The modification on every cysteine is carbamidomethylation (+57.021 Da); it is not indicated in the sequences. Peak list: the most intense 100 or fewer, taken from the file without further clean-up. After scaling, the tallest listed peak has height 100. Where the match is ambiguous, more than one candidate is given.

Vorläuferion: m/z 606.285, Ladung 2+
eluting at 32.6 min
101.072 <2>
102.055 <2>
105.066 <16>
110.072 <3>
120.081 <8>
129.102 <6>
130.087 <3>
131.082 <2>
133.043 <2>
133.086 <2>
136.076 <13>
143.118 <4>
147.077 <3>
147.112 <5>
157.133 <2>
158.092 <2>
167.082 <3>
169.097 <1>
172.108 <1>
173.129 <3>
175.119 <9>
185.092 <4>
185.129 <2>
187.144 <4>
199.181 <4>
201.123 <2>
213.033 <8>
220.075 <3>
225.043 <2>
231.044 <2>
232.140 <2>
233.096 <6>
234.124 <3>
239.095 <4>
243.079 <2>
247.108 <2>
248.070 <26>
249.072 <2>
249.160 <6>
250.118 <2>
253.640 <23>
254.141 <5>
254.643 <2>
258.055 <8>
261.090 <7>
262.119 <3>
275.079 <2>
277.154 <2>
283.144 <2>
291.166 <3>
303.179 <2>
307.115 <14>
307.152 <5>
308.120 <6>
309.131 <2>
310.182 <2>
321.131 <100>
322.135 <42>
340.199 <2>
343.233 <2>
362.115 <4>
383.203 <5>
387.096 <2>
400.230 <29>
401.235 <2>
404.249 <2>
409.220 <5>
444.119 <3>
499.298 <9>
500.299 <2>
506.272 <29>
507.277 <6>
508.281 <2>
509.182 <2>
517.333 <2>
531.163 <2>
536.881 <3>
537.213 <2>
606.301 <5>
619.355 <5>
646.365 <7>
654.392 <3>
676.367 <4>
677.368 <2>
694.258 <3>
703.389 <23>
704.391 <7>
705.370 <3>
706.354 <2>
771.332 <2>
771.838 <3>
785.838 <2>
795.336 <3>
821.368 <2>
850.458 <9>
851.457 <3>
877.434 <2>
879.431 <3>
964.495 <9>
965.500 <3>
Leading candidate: SCNFGFVPAGR
Assignment confidence: 99%
Mods: only the fixed ones; Molecular formula: C53H78N16O15S; Monoisotopic mass: 1210.5553 Da; Share of listed intensity explained: 27%; Bond coverage: 9 of 10; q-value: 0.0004; From protein: Complement factor H (cfhl5, A0ABM3CBB4); Peptide ends: one end was not made by the enzyme
What each peak is:
- y1, 175.119
- y2, 232.140
- y3, 303.179
- y4, 400.230
- y5, 499.298
- y6, 646.365
- y7, 703.389
- y8, 850.458
- y9, 964.495
- b2, 248.070
- b3, 362.115
- b4, 509.182
- y1-NH3, 158.092
- y4-NH3, 383.203
- a2, 220.075
- imm F, 120.081
- imm C(cam), 133.043
- b2 13C, 249.072
- y4 13C, 401.235
- y5 13C, 500.299
- y7 13C, 704.391
- y8 13C, 851.457
- y9 13C, 965.500

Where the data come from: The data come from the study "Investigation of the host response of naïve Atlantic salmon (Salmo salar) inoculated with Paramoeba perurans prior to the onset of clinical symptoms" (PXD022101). The sample derives from Salmo salar. Sample conditions: material: blood serum. The proteins were cleaved with trypsin. MS/MS on Q Exactive, fragmentation by HCD.